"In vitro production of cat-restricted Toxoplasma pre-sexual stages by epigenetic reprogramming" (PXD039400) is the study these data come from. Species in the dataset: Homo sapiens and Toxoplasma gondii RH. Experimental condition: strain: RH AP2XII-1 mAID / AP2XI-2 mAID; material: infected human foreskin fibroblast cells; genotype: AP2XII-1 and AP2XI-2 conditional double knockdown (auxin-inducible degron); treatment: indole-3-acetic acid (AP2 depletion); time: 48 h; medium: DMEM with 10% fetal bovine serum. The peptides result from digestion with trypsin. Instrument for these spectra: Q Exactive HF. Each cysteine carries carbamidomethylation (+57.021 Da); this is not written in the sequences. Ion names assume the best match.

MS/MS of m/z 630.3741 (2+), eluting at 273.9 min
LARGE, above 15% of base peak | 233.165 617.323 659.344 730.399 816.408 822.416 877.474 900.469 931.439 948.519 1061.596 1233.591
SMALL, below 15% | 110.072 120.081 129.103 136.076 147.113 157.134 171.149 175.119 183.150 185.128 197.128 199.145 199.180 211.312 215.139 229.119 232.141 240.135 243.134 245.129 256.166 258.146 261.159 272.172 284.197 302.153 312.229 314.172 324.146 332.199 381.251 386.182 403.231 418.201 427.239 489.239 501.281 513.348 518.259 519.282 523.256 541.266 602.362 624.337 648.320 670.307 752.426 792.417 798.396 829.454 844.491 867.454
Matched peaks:
120.081	imm. F
157.134	internal LA-CO
171.149	a2
175.119	y1
185.128	internal LA
199.145	b2
229.119	internal DL
233.165	internal FL-CO
261.159	internal FL
284.197	internal VLA
312.229	b3
332.199	internal LAF
403.231	y3
518.259	y4
617.323	y5
730.399	y6
877.474	y7
948.519	y8
1061.596	y9
Proposed sequence: VVLAFLVDLDR - 0.99
Modified residues: none
Bonds covered: 8 of 10
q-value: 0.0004
Probably mixed in: ELAILLGMLDPAEKDEK [z=3] - y1 147.113, b2 243.134, b3 314.172, y4 519.282, y5 648.320, y7 816.408, y8 931.439